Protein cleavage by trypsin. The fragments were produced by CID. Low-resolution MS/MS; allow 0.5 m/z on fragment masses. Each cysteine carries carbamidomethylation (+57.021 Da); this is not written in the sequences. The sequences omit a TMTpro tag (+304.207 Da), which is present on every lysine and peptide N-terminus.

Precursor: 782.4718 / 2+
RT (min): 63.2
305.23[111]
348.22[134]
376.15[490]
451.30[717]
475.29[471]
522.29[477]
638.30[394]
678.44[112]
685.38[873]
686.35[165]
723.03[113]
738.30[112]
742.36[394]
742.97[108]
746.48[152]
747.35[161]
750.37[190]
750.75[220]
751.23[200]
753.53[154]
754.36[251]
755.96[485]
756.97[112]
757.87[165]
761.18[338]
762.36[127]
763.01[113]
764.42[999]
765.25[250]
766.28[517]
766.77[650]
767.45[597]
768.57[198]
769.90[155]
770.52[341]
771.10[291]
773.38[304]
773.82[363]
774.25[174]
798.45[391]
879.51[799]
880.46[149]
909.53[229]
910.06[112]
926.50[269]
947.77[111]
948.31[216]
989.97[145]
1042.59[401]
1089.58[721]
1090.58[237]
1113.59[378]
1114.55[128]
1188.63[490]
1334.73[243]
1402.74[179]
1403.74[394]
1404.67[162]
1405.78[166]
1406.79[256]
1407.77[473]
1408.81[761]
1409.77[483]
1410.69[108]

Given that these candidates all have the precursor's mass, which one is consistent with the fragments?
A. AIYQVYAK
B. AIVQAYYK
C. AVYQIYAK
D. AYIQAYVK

Selected: C, AVYQIYAK.

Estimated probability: 99%
Fragment assignments:
- 685.38: y3
- 879.51: b5
- 1089.58: y6
- 451.30: y1
- 766.28: b4
- 376.15: b1
- 1188.63: y7
- 522.29: y2
- 475.29: b2
- 1042.59: b6
- 638.30: b3
- 798.45: y4
- 1113.59: b7
- 773.38: prec-H2O(2+)
- 926.50: y5
- 1090.58: y6 isotope
- 909.53: y5-NH3
- 686.35: y3 isotope
- 880.46: b5 isotope
- 348.22: a1
- 1114.55: b7 isotope